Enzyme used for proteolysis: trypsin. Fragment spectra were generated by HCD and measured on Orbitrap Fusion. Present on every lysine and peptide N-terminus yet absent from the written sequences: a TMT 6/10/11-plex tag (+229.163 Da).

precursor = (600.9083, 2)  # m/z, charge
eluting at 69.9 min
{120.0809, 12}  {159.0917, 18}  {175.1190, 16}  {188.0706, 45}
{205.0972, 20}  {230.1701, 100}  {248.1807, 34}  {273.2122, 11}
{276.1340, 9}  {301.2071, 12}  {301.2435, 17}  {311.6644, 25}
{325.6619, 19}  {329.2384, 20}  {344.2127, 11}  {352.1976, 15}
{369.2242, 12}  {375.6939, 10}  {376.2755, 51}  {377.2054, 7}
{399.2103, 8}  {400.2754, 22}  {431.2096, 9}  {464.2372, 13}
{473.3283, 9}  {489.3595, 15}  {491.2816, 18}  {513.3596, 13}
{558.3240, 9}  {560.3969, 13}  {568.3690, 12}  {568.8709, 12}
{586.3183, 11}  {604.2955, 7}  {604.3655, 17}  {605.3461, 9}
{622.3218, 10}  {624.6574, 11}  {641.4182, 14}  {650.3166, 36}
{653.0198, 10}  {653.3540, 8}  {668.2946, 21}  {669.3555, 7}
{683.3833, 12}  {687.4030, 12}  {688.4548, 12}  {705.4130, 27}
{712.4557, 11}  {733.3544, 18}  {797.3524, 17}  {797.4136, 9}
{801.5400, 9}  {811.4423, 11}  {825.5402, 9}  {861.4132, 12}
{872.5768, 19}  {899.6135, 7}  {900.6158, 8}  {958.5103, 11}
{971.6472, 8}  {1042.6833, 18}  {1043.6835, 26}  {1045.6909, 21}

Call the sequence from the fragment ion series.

A neutral mass of 1199.802 Da follows from the precursor at m/z 600.9083 with charge 2+.

From the C-terminus, the y series, with water plus one proton (19.018) as its origin:
y1 376.2755: +357.2577 = K(+229.16)
y2 489.3595: +113.0840 = L/I
y3 560.3969: +71.0374 = A
y4 688.4548: +128.0579 = Q
y5 801.5400: +113.0852 = L/I
y6 872.5768: +71.0368 = A
Remainder from the last y ion to MH+: 328.23 = V with the terminal +229.16

b ladder as read from the N-terminus, with a proton (1.007) as the base:
b1 329.2384: +328.2311 = V with the terminal +229.16
b2 400.2754: +71.0370 = A
b3 513.3596: +113.0842 = L/I
b4 641.4182: +128.0586 = Q
b5 712.4557: +71.0375 = A
b6 825.5402: +113.0845 = L/I
Going from the last b ion to the whole peptide (MH+ minus water): 357.26 = K(+229.16)

The spectrum matches VALQALK, whose calculated mass is 1199.801 Da. These steps cannot tell L from I.

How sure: very high
Annotated peaks: whole tag 230.1701; y1 376.2755; b2 400.2754; b1 329.2384; y6 872.5768; a1 301.2435; y2 489.3595; b4 641.4182; y3 560.3969; b3 513.3596; y4 688.4548; b5 712.4557; b6 825.5402; y5 801.5400